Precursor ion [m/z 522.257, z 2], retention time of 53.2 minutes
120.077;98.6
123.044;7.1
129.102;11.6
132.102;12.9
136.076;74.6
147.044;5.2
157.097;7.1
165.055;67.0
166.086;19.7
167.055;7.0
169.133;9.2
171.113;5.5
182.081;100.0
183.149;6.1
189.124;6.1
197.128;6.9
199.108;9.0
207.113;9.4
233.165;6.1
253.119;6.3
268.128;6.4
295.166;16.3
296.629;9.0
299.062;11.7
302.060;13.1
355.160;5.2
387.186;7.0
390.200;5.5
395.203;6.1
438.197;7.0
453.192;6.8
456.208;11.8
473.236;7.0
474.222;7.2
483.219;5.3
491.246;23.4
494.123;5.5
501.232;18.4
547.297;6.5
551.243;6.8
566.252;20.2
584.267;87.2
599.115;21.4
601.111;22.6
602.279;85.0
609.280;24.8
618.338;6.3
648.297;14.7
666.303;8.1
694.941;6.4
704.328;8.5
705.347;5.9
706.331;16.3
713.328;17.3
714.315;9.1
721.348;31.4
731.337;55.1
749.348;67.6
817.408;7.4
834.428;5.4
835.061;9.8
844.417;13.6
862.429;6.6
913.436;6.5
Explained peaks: 136.076: imm Y | 171.113: a2 | 182.081: y1 | 199.108: b2 | 295.166: y2 | 387.186: b4 | 456.208: b5-H2O | 474.222: b5 | 501.232: int. PTSSQ | 584.267: b6-H2O | 602.279: b6 | 648.297: int. PTSSQF | 721.348: a7 | 731.337: b7-H2O | 749.348: b7 | 844.417: b8-H2O | 862.429: b8
Top candidate: TPTSSQFLY (high, 98%)
Modified residues: none | Chemical formula: C48H70N10O16 | Explained intensity: 50% | Bonds covered: 6 of 8 | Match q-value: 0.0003 | From protein: Transcription factor JunD (JUND, P17535) | Protein positions: 117-125 | Species: Homo sapiens | Precursor neutral mass: 1042.499 Da | Order not fixed by the main ion series: T1-P2, T3-S4

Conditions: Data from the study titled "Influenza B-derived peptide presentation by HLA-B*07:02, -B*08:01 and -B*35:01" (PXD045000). The sample is from Homo sapiens. Digestion enzyme: none used. Measurements were performed with Q Exactive as the instrument.